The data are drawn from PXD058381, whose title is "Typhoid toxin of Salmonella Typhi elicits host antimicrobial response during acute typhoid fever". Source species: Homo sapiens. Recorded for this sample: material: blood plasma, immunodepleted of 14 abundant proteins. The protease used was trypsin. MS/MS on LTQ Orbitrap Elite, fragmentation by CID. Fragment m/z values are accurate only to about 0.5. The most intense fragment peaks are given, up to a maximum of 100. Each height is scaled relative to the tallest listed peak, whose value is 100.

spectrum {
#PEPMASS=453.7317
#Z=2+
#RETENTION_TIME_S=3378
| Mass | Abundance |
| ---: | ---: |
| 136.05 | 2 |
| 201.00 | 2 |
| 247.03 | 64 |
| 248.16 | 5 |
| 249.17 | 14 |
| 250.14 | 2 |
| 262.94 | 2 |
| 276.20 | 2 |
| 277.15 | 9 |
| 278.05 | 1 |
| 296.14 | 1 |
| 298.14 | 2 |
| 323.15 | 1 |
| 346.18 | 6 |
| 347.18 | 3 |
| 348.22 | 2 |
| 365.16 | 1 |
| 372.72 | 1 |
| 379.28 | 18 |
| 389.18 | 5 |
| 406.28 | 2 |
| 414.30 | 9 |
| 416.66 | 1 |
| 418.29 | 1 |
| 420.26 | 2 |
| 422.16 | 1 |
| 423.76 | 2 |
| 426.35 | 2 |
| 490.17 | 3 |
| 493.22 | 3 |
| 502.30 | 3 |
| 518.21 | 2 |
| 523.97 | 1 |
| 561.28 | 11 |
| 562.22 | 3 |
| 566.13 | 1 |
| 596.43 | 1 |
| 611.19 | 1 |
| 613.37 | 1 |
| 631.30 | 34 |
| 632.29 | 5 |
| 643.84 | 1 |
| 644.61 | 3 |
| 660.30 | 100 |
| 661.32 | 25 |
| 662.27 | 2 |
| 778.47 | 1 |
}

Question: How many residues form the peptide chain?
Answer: Peptide length = 7 residues.

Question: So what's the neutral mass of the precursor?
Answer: The neutral mass is 905.449 Da, from (m/z − 1.00728) × 2.

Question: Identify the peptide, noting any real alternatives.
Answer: KWVM(ox)VPM (confidence 0.98)

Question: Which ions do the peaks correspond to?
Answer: 247.03 = y(2), 346.18 = y(3), 379.28 = b(6)(2+), 414.30 = b(3), 493.22 = y(4), 561.28 = b(4), 562.22 = b(4) M+1, 660.30 = b(5), 661.32 = b(5) M+1

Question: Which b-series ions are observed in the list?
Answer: b3, b4, b5 and b6.

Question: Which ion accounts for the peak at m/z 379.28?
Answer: The ion at m/z 379.28 is b(6)(2+), corresponding to the first 6 residues (KWVMVP), charge 2+.